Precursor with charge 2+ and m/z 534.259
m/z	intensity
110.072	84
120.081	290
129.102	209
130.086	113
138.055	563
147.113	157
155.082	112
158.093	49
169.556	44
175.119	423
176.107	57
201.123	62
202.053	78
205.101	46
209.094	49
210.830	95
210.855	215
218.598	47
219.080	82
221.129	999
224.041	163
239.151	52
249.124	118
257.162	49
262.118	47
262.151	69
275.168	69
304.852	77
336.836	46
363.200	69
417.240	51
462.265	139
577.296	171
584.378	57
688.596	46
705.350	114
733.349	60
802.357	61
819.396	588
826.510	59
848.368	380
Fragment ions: 175.12 [y1 +R], 262.15 [y2 +S], 363.20 [y3 +T], 462.27 [y4 +V], 577.30 [y5 +D], 705.35 [y6 +Q], 819.40 [y7 +N], 249.12 [b2 +TF], 158.09 [y1-NH3], 802.36 [y7-NH3], 221.13 [a2], 201.12 [int. VT], 262.12 [int. FN], 120.08 [immonium F]
Proposed sequence: TFNQDVTSR
Confidence: very high
Modified residues: none
Intensity explained: 51%
Bond coverage: 7 of 8
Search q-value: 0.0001
Protein match: DNA topoisomerase 3 (topB, P96583)
Position in protein: 238-246
Neutral mass: 1066.503 Da
Order taken from the database: T1-F2

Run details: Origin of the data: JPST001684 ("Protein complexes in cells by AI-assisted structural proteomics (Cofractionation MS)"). Sample source (organism): Bacillus subtilis subsp. subtilis str. 168. Sample conditions: strain: 168. Proteins were digested with trypsin. Acquired on Q Exactive.